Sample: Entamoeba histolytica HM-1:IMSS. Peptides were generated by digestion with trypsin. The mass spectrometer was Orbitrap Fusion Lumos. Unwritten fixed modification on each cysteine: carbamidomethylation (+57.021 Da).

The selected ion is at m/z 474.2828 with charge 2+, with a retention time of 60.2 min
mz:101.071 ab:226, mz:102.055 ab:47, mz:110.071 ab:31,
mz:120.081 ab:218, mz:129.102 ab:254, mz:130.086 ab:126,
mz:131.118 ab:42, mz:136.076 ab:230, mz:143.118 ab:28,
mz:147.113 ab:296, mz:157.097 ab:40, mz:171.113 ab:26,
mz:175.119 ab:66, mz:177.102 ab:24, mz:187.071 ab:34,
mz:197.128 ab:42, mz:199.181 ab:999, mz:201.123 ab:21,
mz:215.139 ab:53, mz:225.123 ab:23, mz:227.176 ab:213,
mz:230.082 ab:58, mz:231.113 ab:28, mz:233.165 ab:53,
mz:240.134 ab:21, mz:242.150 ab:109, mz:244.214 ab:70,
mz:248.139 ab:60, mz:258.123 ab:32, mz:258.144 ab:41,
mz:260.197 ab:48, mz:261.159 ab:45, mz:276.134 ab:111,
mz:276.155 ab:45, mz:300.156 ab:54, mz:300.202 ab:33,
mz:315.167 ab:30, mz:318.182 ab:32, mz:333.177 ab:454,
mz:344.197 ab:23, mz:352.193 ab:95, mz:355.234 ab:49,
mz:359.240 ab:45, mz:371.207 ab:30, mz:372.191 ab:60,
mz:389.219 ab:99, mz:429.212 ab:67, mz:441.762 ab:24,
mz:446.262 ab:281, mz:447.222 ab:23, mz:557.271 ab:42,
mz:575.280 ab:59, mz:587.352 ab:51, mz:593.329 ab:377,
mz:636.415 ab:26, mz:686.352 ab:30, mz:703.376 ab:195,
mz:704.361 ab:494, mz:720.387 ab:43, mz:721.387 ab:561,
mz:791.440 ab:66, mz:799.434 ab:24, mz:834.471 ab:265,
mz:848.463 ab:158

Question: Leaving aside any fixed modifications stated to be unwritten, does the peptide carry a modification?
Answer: No, none to report.

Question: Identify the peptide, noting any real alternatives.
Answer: LLQFIGEK 99%

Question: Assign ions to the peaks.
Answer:
- 199.181: a2
- 721.387: y6
- 704.361: y6-NH3
- 333.177: y3
- 593.329: y5
- 147.113: y1
- 446.262: y4
- 834.471: y7
- 129.102: y1-H2O
- 101.071: immonium Q
- 120.081: immonium F
- 227.176: b2
- 703.376: y6-H2O
- 130.086: y1-NH3
- 276.134: int(QF)
- 242.150: int(LQ)
- 389.219: int(LQF)
- 352.193: y6-H2O++
- 248.139: int(QF-CO)
- 300.156: int(IGE)
- 233.165: int(FI-CO)
- 355.234: b3
- 102.055: immonium E
- 276.155: y2
- 261.159: int(FI)
- 258.144: y2-H2O
- 187.071: int(GE)
- 318.182: int(FIG)
- 315.167: y3-H2O
- 143.118: int(IG-CO)
- 171.113: int(IG)
- 447.222: int(FIGE)

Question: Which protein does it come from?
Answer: Filopodin, putative (EHI_167130, C4LYB3), residues 115 to 122.

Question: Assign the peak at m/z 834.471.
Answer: That's y7 at m/z 834.471, in other words the last 7 residues (LQFIGEK), charge 1+.

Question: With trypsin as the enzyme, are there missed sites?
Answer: None.

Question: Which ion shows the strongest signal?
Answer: Ion: a2. m/z: 199.181. Corresponds to the first 2 residues (LL), charge 1+, minus CO.